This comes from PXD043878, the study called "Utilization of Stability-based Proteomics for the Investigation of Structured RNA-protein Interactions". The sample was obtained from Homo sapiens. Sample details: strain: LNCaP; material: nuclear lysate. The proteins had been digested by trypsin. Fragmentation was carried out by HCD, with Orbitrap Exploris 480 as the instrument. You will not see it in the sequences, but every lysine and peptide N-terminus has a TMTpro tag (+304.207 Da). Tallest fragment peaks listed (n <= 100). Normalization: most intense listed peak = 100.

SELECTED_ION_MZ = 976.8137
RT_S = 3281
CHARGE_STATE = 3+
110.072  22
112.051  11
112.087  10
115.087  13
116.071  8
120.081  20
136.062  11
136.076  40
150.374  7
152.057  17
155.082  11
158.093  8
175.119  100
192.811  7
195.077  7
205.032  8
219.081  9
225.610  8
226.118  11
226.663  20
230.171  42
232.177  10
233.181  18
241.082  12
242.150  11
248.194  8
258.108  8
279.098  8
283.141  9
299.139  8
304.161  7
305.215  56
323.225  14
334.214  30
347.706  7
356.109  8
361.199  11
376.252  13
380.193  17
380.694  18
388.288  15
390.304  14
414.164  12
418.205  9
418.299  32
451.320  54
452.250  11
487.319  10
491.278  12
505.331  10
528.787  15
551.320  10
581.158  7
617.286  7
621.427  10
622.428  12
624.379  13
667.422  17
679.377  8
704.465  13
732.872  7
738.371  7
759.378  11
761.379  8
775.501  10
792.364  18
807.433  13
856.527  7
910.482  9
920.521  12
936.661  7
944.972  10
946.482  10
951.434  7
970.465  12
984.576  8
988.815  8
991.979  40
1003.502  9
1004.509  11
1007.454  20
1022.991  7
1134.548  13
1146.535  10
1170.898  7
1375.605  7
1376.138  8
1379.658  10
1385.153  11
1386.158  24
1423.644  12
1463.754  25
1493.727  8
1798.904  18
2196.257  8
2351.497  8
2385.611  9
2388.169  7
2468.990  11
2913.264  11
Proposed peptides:
#1 LSYYDGMIQLNYRGGTPYNNER [very likely]
Elemental formula: C123[13C]7H195N33[15N]2O40S | Calculated monoisotopic mass: 2927.4197 Da | Explained intensity: 32% | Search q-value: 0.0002 | Protein match: Cation-independent mannose-6-phosphate receptor (IGF2R, P11717) | Neutral mass: 2927.419 Da
Peak labels: [(112.09, "immonium R-NH3"), (136.08, "immonium Y"), (158.09, "y1-NH3+"), (175.12, "y1+"), (304.16, "y2+"), (305.22, "cleaved tag"), (390.30, "a1+"), (414.16, "int(SYY)"), (418.21, "y3+"), (418.30, "b1+"), (487.32, "b2-H2O+"), (505.33, "b2+"), (792.36, "y6+"), (946.48, "b5+"), (991.98, "y17++"), (1003.50, "b6+"), (1004.51, "b6+ iso1"), (1007.45, "y9+"), (1134.55, "b7+"), (1146.54, "y10-NH3+"), (1423.64, "y12-NH3+")]